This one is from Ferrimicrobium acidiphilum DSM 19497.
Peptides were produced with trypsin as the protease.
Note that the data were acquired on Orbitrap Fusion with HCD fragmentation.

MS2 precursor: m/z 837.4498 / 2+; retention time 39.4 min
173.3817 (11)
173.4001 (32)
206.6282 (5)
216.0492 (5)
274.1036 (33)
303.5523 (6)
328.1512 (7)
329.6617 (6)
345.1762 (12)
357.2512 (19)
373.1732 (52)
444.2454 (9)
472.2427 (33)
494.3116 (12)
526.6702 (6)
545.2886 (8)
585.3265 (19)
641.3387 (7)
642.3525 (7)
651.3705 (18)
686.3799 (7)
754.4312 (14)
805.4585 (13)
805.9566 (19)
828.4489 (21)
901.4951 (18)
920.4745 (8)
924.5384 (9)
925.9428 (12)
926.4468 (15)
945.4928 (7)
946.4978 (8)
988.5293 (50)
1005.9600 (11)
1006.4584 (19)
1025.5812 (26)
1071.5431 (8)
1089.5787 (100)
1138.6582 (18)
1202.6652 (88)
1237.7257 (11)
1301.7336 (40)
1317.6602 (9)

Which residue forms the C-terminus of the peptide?
K, that is, lysine.

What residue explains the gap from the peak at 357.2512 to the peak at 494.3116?
With a residue mass of 137.0589, histidine (H) matches the gap of 137.0604.

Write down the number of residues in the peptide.
Residues: 15.

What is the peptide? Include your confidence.
SGEVVLTSFLM[Oxidation]HPLK (high)

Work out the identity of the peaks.
274.10 = b3, 345.18 = a4, 357.25 = y3, 373.17 = b4, 444.25 = a5, 472.24 = b5, 494.31 = y4, 545.29 = y9²⁺, 585.33 = b6, 651.37 = y11²⁺, 686.38 = b7, 754.43 = y6, 805.46 = precursor-CH4SO²⁺, 805.96 = precursor-CH4SO²⁺ M+1, 828.45 = precursor-H2O²⁺, 901.50 = y7, 920.47 = b9, 924.54 = y8-CH4SO, 988.53 = y8, 1025.58 = y9-CH4SO, 1089.58 = y9, 1202.67 = y10, 1301.73 = y11, 1317.66 = b12

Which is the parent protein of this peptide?
Regulator of SigK (FEAC_06470, A0A0D8FW66), residues 174 to 188.

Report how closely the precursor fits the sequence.
That is an error of -0.5 ppm, since the calculated m/z is 837.4502.

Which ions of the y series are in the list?
y3, y4, y6, y7, y8, y9, y10 and y11.

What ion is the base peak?
Ion y9 is the peak at m/z 1089.5787: the last 9 residues (TSFLMHPLK), charge 1+.